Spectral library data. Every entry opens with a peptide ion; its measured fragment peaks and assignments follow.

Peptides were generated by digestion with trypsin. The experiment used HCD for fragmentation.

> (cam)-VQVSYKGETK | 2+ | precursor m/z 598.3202
129.102 (1000) a(1)
534.266 (615)
911.483 (383) y(8)
285.156 (261) b(2)
812.417 (257) y(7)
174.124 (218)
434.224 (154) y(4)
1022.514 (147) y(9)-NH3
1039.544 (127) y(9)
240.135 (83)
725.388 (61) y(6)
248.161 (60) y(2)
562.319 (55) y(5)
147.113 (55) y(1)
664.329 (48)
211.108 (46)
1040.531 (44)
384.224 (43) b(3)
516.256 (42) b(9)-H2O++
576.311 (40)
565.259 (38)
511.266 (36) y(9)-H2O++
765.383 (34)
175.120 (33)
893.458 (32)
948.467 (30)
110.071 (29)
147.811 (25)
213.738 (25)
129.824 (25)
136.077 (23) imm(Y)
Estimated probability: 85%